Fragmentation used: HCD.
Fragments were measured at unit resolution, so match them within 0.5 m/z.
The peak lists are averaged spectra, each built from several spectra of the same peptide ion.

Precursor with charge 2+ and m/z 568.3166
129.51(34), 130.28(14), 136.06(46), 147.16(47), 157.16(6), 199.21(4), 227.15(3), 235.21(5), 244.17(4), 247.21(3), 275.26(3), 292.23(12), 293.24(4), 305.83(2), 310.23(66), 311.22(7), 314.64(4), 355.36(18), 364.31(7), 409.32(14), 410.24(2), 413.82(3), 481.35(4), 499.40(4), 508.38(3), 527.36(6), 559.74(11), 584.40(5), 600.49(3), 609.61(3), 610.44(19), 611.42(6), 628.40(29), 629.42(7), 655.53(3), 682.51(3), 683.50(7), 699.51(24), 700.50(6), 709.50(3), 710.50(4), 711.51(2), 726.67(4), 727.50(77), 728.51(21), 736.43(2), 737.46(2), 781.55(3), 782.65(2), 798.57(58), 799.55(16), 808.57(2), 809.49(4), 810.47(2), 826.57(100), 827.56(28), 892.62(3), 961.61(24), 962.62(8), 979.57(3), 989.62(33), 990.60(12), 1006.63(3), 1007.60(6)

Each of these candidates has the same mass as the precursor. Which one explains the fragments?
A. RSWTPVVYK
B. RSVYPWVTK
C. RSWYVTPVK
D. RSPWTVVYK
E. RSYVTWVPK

Answer: D

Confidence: confident
Ion assignments: y1 = 147.16; y2 = 310.23; y3 = 409.32; y4 = 508.38; y7 = 892.62; y8 = 979.57; b2 = 244.17; b4 = 527.36; b5 = 628.40; b6 = 727.50; b7 = 826.57; b8 = 989.62; y2-H2O = 292.23; b2-NH3 = 227.15; b5-H2O = 610.44; b6-H2O = 709.50; b6-NH3 = 710.50; b6-H2O++ = 355.36; b7-H2O = 808.57; b7-NH3 = 809.49; a6 = 699.51; a7 = 798.57; y8-H2O or a8 = 961.61; imm. Y = 136.06; y3 iso1 = 410.24; b5 iso1 = 629.42; b6-NH3 iso1 = 711.51; b6 iso1 = 728.51; b7-NH3 iso1 = 810.47; b7 iso1 = 827.56; b8 iso1 = 990.60